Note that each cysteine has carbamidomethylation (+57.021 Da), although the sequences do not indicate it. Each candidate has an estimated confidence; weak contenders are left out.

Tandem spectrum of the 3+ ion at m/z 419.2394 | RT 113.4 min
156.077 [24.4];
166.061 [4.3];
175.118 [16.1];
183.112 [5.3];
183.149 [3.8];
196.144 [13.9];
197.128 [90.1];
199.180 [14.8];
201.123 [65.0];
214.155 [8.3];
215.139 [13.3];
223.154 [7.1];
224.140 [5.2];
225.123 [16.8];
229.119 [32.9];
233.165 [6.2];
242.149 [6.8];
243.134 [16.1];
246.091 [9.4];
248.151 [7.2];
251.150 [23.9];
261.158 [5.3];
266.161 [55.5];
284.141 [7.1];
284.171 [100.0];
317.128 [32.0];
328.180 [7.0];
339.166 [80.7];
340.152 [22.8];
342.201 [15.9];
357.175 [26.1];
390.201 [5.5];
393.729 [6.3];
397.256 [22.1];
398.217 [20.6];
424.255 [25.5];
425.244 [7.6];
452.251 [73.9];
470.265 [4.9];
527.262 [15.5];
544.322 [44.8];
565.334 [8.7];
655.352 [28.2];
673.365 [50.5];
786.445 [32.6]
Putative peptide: QLDLLEFIHK [99%]
Modifications: none
Formula: C59H94N14O16
Cleavages seen: 7 of 9
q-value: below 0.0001
Taxon: Ruegeria pomeroyi
Residues the ladder does not order: Q1-L2, H9-K10
Peak annotations: 201.12: int(LD-CO), 214.16: a2, 215.14: int(LE-CO), 223.15: int(IH-CO), 224.14: b2-H2O, 225.12: b2-NH3, 229.12: int(LD), 233.17: int(FI-CO), 242.15: b2, 243.13: int(LE), 251.15: int(IH), 261.16: int(FI), 266.16: y2-H2O, 284.17: y2, 328.18: y5-H2O++, 339.17: b3-H2O, 340.15: b3-NH3, 342.20: int(LDL), 357.18: b3, 390.20: int(LEF), 393.73: y6++, 397.26: y3, 398.22: int(FIH), 452.25: b4-H2O, 470.27: b4, 527.26: int(EFIH), 544.32: y4, 565.33: b5-H2O, 655.35: y5-H2O, 673.37: y5, 786.45: y6

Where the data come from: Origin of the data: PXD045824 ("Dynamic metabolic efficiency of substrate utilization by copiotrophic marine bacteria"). Species in the dataset: Alteromonas macleodii and Ruegeria pomeroyi DSS-3. The digest was prepared with trypsin. Data acquired on Orbitrap Fusion.